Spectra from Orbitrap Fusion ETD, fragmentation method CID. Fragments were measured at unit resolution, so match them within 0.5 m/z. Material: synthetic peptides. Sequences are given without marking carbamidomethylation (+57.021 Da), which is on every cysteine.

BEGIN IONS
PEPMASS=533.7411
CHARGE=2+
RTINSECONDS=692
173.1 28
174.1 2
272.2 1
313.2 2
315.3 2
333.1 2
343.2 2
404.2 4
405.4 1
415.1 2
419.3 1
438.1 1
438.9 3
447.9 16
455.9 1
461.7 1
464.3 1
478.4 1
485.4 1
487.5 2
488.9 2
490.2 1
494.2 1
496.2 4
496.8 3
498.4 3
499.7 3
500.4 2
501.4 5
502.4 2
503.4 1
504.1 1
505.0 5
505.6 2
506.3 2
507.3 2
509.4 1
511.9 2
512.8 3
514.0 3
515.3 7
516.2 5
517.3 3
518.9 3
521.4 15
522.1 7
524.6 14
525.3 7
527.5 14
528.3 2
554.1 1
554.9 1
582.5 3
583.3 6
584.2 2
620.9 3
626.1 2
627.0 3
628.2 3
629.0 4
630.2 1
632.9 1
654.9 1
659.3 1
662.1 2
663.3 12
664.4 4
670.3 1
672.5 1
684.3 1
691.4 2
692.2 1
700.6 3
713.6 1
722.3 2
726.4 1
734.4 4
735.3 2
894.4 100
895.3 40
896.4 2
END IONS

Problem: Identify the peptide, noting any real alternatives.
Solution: ATCAPQHGAPG (0.99)

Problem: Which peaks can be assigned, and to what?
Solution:
y7	663.3
y8	734.4
y9	894.4
b4	404.2
y2 or b2	173.1
y9^2+ or b9^2+	447.9
precursor-18^2+	524.6
y7 isotope	664.4
y8 isotope	735.3
y9 isotope	895.3

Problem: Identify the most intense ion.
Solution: The peak at m/z 894.4 comes from y9, that is, the last 9 residues (CAPQHGAPG), charge 1+.